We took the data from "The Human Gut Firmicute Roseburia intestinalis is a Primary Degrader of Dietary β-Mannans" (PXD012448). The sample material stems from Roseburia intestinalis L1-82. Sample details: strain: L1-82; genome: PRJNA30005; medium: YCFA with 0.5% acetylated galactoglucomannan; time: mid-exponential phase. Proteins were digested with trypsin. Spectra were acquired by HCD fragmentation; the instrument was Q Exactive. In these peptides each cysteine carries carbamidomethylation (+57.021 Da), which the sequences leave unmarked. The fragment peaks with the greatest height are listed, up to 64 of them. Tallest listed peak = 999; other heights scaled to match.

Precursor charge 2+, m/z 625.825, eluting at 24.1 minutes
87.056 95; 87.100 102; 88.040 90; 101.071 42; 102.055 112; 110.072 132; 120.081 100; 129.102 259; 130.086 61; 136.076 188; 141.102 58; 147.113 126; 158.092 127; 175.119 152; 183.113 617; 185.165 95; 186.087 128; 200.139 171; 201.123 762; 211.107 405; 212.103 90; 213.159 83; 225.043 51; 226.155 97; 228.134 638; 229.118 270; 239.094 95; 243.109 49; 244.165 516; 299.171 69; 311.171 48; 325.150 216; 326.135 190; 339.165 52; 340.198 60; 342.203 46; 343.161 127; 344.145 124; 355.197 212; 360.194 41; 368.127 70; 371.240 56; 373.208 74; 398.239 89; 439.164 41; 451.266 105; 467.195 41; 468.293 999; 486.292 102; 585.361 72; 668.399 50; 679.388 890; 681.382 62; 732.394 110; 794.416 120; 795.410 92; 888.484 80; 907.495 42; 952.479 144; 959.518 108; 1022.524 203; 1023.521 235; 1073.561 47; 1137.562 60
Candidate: INAGYM(+15.99)VLEPK
Chance of being right: 99%
Modifications: oxidation on M6
Theoretical neutral mass: 1249.6377 Da
Matched intensity: 41%
Bond coverage: 9 of 10
Protein: Glucose-1-phosphate cytidylyltransferase (rfbF, C7G9D9)
Species: Roseburia intestinalis
Precursor neutral mass: 1249.635 Da
Residues the ladder does not order: G4-Y5
Annotated peaks: 147.113 (y(1)), 244.165 (y(2)), 373.208 (y(3)), 486.292 (y(4)), 585.361 (y(5)), 732.394 (y(6)), 952.479 (y(8)), 1023.521 (y(9)), 1137.562 (y(10)), 228.134 (b(2)), 299.171 (b(3)), 129.102 (y(1)-H2O), 130.086 (y(1)-NH3), 226.155 (y(2)-H2O), 355.197 (y(3)-H2O), 668.399 (y(6)-CH4SO), 888.484 (y(8)-CH4SO), 959.518 (y(9)-CH4SO), 1073.561 (y(10)-CH4SO), 211.107 (b(2)-NH3), 339.165 (b(4)-NH3), 200.139 (a(2)), 243.109 (NAG internal), 342.203 (VLE internal), 360.194 (M(+15.99)VL internal), 368.127 (GYM(+15.99) internal), 439.164 (AGYM(+15.99) internal), 467.195 (GYM(+15.99)V internal), 87.056 (Imm-N), 102.055 (Imm-E), 136.076 (Imm-Y)